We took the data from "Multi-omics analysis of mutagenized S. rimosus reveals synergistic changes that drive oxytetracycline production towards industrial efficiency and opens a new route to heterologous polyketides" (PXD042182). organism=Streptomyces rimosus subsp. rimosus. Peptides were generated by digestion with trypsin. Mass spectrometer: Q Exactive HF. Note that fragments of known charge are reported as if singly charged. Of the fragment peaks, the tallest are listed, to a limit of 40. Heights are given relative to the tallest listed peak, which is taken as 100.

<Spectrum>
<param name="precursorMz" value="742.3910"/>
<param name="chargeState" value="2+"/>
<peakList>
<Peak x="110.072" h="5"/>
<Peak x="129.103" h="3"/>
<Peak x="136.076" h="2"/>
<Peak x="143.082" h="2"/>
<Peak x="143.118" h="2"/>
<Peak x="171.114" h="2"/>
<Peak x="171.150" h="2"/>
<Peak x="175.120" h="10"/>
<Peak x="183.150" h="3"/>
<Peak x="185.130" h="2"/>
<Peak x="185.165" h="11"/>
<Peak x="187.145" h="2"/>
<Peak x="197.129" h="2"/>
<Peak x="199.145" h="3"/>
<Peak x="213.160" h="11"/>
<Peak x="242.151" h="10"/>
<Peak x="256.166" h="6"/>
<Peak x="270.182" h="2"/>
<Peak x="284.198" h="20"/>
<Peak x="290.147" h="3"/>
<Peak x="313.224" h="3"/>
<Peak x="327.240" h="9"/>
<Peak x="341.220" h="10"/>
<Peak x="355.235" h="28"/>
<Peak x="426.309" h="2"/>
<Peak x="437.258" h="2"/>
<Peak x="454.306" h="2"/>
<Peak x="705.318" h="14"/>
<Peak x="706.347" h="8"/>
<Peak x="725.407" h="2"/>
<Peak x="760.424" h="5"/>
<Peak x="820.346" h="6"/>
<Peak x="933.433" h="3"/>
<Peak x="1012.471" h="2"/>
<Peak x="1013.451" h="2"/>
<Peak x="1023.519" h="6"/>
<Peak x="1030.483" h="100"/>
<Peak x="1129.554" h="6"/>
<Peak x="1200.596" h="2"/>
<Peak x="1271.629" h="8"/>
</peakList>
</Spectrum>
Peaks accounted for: 143.082 (AA internal), 143.118 (AV-CO internal), 171.114 (AV internal), 175.120 (y(1)), 185.130 (IA internal), 185.165 (a(2)), 197.129 (VP internal), 213.160 (b(2)), 242.151 (AAV internal), 256.166 (IAA internal), 284.198 (b(3)), 290.147 (y(2)), 327.240 (a(4)), 355.235 (b(4)), 426.309 (a(5)), 454.306 (b(5)), 705.318 (y(7)), 820.346 (y(8)), 933.433 (y(9)), 1012.471 (y(10)-H2O), 1013.451 (y(10)-NH3), 1030.483 (y(10)), 1129.554 (y(11)), 1200.596 (y(12)), 1271.629 (y(13))
Possible peptides:
#1 VIAAVPLDGSAAEDR 0.99
Formula: C63H106N18O23; Matched intensity: 82%; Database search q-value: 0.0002; Organism: Streptomyces rimosus; Precursor neutral mass: 1482.767 Da